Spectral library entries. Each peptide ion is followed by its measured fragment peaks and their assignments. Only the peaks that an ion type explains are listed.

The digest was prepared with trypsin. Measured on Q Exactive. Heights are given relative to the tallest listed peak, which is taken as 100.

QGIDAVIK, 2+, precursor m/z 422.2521
147.113|100 [y1]
467.226|86 [b5-H2O]
129.103|73 [y1-H2O]
130.087|72 [y1-NH3]
260.198|60 [y2]
286.141|54 [GID internal]
545.332|51 [y5]
397.172|47 [b4-NH3]
396.189|42 [b4-H2O]
566.293|41 [b6-H2O]
143.118|35 [GI-CO internal]
430.304|24 [y4]
187.072|22 [DA internal]
168.077|19 [b2-H2O]
169.061|16 [b2-NH3]
282.146|15 [b3-NH3]
101.071|15 [a1]
171.113|14 [GI internal]
185.165|10 [VI-CO internal]
242.187|10 [y2-H2O]
300.156|10 [IDA internal]
357.177|8 [GIDA internal]
359.265|8 [y3]
158.093|7 [a2]
159.077|7 [DA-CO internal]
281.161|7 [b3-H2O]
229.118|6 [ID internal]
399.224|6 [IDAV internal]
201.124|6 [ID-CO internal]
186.088|5 [b2]
658.411|4 [y6]
527.319|3 [y5-H2O]
101.108|2 [immonium K]
213.161|2 [VI internal]
715.440|2 [y7]
Conf.: 98%